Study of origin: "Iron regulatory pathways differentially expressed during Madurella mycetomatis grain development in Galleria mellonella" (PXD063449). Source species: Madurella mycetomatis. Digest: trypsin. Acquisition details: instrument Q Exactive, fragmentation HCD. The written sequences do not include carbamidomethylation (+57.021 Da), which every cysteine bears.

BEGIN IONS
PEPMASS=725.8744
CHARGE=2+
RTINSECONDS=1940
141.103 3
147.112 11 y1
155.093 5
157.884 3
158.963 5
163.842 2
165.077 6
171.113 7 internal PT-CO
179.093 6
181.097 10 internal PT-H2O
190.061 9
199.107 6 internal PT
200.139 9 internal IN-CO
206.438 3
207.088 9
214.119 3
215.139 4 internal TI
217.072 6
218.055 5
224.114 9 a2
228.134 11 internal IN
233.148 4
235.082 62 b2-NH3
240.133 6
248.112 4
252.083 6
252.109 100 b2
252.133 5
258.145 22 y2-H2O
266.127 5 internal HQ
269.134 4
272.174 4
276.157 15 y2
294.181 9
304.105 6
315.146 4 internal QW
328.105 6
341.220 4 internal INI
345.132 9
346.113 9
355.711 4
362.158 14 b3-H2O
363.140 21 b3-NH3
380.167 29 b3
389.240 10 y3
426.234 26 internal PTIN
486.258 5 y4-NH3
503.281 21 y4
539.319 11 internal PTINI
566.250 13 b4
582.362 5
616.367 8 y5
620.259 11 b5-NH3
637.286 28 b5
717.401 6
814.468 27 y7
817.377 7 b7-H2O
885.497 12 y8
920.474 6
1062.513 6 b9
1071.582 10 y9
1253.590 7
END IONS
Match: NHQWAPTINIEK
Match confidence: very high
Calculated monoisotopic mass: 1449.7365 Da; Error: -1.5 ppm; Bond coverage: 9 of 11; Protein match: Large ribosomal subunit protein uL15 (MMYC01_209141, A0A175VR53); Protein positions: 66-77; Organism: Madurella mycetomatis; Stretches of unproven order: N1-H2, P6-T7